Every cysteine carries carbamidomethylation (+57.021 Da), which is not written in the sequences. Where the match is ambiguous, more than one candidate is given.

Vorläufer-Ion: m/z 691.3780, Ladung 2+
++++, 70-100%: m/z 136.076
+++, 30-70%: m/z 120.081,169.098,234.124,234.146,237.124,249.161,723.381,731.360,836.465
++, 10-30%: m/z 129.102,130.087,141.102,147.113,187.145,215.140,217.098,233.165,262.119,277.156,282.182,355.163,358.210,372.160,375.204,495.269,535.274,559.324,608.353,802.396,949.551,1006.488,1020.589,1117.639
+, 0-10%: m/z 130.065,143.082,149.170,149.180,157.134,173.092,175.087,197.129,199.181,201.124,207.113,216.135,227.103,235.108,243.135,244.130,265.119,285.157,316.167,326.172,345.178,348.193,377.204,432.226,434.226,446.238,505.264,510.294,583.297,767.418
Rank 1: TYPAILDIHGGPK 0.99
Formula: C64H100N16O18; Protein: Peptidase, S9A/B/C family, catalytic domain protein (dap2, D5RCG9); Position in protein: 433-445
Peak assignments:
  136.076 imm Y
  237.124 a2
  836.465 y8
  723.381 y7
  949.551 y9
  129.102 y1-H2O
  1117.639 y11
  608.353 y6
  495.269 y5
  1020.589 y10
  147.113 y1
  282.182 internal-PAI
  358.210 y4
  559.324 y11^2+
  130.087 y1-NH3
  510.294 internal-PAILD
  265.119 b2
Another precursor seems to contribute: NFIGFAPEQTEK, charge 2, m/z 690.84; its peaks: b2 262.119, b3 375.204, y3 377.204, b4 432.226, y4 505.264, y6 731.360, y7 802.396, y9 1006.488

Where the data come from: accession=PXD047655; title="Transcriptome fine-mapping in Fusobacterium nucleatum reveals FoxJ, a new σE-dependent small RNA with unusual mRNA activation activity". This one is from Fusobacterium nucleatum subsp. nucleatum ATCC 23726. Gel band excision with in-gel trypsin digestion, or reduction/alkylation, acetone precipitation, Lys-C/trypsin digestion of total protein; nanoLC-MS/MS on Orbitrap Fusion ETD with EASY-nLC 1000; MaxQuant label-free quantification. Conditions of this sample: strain: ATCC 23726; material: cells; genome: NZ_CP028109.1. Digested with trypsin. Acquisition details: instrument Orbitrap Fusion, fragmentation HCD.